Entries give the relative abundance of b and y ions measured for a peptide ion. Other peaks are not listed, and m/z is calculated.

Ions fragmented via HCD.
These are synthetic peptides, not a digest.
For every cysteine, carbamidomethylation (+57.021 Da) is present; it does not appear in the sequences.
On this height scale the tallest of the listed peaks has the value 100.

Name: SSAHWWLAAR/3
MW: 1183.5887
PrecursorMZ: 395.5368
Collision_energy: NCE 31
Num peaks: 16
175.071 13 b2
175.119 64 y1
215.642 3 y4^2
246.108 2 b3
246.156 28 y2
317.193 100 y3
383.167 7 b4
430.277 58 y4
470.251 25 y7^2
505.770 5 y8^2
549.286 21 y9^2
569.247 12 b5
616.357 40 y5
755.326 17 b6
802.436 54 y6
868.410 1 b7

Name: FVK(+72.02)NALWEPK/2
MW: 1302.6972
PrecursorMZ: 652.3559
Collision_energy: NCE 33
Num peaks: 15
147.113 15 y1
244.166 100 y2
247.144 17 b2
373.208 9 y3
373.216 9 b6^2
447.260 16 b3
529.287 6 y8^2
559.287 27 y4
632.340 8 b5
672.372 17 y5
743.409 21 y6
745.424 2 b6
857.452 52 y7
1057.568 75 y8
1156.636 8 y9

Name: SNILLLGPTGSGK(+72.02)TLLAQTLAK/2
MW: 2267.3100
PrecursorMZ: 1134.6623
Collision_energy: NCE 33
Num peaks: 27
147.113 5 y1
202.082 53 b2
218.150 8 y2
315.166 100 b3
331.234 5 y3
428.250 64 b4
432.282 12 y4
541.334 33 b5
560.340 10 y5
631.377 24 y6
654.419 8 b6
711.440 6 b7
744.461 16 y7
779.446 7 y15^2
807.957 7 y16^2
857.545 11 y8
864.499 2 y17^2
958.593 16 y9
1158.709 3 y10
1215.731 12 y11
1302.763 7 y12
1359.784 12 y13
1460.832 5 y14
1557.885 38 y15
1614.906 63 y16
1727.990 20 y17
1841.074 5 y18

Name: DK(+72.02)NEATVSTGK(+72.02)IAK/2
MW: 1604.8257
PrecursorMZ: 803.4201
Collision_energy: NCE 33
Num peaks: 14
147.113 62 y1
218.150 20 y2
316.150 68 b2
331.234 15 y3
430.193 34 b3
559.236 18 b4
588.372 21 y5
689.419 25 y6
776.451 77 y7
875.520 39 y8
976.567 61 y9
1047.604 60 y10
1176.647 22 y11
1290.690 100 y12

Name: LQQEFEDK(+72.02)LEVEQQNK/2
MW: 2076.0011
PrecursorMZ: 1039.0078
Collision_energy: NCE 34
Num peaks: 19
147.113 9 y1
242.150 100 b2
261.156 37 y2
370.208 36 b3
389.214 26 y3
499.251 39 b4
517.273 38 y4
646.315 93 y5
646.320 93 b5
745.384 60 y6
775.362 11 b6
874.427 88 y7
987.511 74 y8
1187.627 37 y9
1302.654 41 y10
1431.696 32 y11
1431.700 32 b11
1578.765 43 y12
1707.807 20 y13

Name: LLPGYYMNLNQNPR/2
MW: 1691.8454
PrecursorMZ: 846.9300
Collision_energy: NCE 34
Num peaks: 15
175.119 33 y1
227.175 10 b2
272.172 34 y2
386.215 18 y3
514.273 17 y4
628.316 56 y5
733.846 34 y12^2
741.400 39 y6
838.417 15 b7
855.443 82 y7
986.484 100 y8
1149.547 90 y9
1312.610 24 y10
1369.632 50 y11
1466.685 48 y12

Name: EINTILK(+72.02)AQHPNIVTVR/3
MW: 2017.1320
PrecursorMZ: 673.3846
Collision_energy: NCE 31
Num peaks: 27
175.119 60 y1
274.187 4 y2
357.177 8 b3
375.235 13 y3
399.745 10 y7^2
458.225 24 b4
468.275 4 y8^2
474.303 4 y4
478.277 2 b8^2
532.304 1 y9^2
542.306 3 b9^2
567.823 8 y10^2
571.309 10 b5
659.362 3 b11^2
667.881 47 y11^2
701.430 3 y6
724.423 100 y12^2
780.965 27 y13^2
798.483 86 y7
831.489 6 y14^2
884.509 3 b7
888.510 13 y15^2
935.542 28 y8
1063.601 10 y9
1134.638 18 y10
1317.716 1 b11
1334.754 1 y11

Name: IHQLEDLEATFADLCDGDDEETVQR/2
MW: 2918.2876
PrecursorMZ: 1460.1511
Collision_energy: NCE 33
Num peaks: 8
175.119 30 y1
251.150 100 b2
379.209 92 b3
492.293 24 b4
736.362 38 b6
1048.454 57 y9
1436.596 32 y12
1769.728 35 y15

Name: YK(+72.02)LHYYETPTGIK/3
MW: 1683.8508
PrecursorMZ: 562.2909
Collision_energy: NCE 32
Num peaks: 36
147.113 65 y1
159.113 3 y3^2
239.139 3 b3^2
258.163 33 y5^2
260.197 11 y2
307.668 16 b4^2
308.687 4 y6^2
317.218 19 y3
364.187 41 b2
389.200 19 b5^2
418.266 31 y4
454.740 4 y8^2
470.732 2 b6^2
477.271 20 b3
515.319 100 y5
535.253 11 b7^2
536.271 4 y9^2
585.777 4 b8^2
604.801 40 y10^2
614.330 71 b4
616.366 41 y6
661.343 24 y11^2
684.827 1 b10^2
713.338 1 b11^2
745.409 47 y7
761.401 48 y12^2
769.880 1 b12^2
777.393 36 b5
908.472 56 y8
940.456 12 b6
1069.499 11 b7
1071.536 35 y9
1170.547 8 b8
1208.595 3 y10
1425.668 2 b11
1521.795 1 y12

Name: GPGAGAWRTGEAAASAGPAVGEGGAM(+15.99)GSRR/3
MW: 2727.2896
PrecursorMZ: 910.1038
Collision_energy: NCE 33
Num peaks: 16
155.081 6 b2
175.119 71 y1
411.199 23 b6
750.368 7 y7
807.389 84 y8
868.429 33 b20^2
911.448 60 b10
1018.483 8 b24^2
1111.528 9 b12
1163.559 18 y12
1223.586 51 y26^2
1253.602 7 b14
1260.611 27 y13
1287.615 49 y28^2
1317.633 100 y14
1411.671 8 b16